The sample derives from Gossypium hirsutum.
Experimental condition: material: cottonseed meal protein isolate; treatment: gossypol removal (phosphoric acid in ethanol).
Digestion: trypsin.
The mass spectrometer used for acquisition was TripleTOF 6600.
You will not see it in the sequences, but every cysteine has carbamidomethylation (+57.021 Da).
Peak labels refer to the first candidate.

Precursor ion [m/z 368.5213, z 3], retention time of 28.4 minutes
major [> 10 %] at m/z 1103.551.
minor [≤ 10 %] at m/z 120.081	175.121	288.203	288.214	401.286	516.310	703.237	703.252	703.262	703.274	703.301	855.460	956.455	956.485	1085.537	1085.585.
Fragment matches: y1 = 175.12, y2 = 288.20, y3 = 401.29, y4 = 516.31, y8 = 956.49, b6 = 703.27, prec = 1103.55, F immonium = 120.08
Shortlist:
- FTHDSDILR | 0.99
Share of listed intensity explained: 88%
From protein: Vicilin Pis v 3.0101 (LOC107930549, A0A1U8LWA0)
Protein positions: 170-178
Species: Gossypium hirsutum
Measured neutral mass: 1102.542 Da
Residues whose order the peaks leave open: T2-S5